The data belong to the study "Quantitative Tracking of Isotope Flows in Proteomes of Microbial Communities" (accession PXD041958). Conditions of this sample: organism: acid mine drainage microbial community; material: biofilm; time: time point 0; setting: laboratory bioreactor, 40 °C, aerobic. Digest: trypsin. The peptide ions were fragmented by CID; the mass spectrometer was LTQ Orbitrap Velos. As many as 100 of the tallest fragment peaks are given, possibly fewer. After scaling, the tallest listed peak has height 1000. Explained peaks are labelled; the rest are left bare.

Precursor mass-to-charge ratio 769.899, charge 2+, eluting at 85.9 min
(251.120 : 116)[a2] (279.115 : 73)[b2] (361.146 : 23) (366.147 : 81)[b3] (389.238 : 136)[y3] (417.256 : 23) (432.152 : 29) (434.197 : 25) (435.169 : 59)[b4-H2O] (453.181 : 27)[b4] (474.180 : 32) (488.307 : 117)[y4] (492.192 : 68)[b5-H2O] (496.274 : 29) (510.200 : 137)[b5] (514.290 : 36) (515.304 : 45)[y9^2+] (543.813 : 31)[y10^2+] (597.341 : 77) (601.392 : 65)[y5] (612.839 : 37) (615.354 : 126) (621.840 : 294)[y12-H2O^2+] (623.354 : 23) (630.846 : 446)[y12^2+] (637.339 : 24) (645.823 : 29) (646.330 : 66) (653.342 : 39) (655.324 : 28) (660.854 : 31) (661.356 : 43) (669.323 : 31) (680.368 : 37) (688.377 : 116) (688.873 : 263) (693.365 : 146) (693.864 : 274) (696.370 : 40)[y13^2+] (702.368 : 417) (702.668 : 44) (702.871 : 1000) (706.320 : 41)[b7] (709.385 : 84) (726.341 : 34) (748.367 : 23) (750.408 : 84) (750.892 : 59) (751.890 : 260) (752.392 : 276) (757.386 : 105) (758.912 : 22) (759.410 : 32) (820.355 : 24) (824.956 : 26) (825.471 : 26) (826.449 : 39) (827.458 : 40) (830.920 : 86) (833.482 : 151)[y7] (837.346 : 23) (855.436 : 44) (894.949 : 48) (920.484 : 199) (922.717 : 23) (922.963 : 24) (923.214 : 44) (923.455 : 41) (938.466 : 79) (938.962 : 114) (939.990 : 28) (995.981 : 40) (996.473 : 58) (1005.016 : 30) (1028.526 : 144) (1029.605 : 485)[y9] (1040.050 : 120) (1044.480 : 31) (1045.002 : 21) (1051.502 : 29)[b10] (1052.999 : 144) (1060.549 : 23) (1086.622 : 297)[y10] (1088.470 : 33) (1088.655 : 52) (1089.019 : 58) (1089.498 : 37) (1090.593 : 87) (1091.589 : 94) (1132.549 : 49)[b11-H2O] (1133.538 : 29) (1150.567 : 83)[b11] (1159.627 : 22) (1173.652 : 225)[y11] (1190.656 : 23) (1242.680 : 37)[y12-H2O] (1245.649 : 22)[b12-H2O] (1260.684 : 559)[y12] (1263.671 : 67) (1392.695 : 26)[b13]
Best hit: FMSSGPVMTLVLEK
Confidence: 0.99
Modified residues: none
Formula: C69H115N15O20S2
Matched intensity: 38%
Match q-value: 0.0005
Precursor neutral mass: 1537.783 Da
Residues whose order the peaks leave open: P6-V7, M8-T9, L12-E13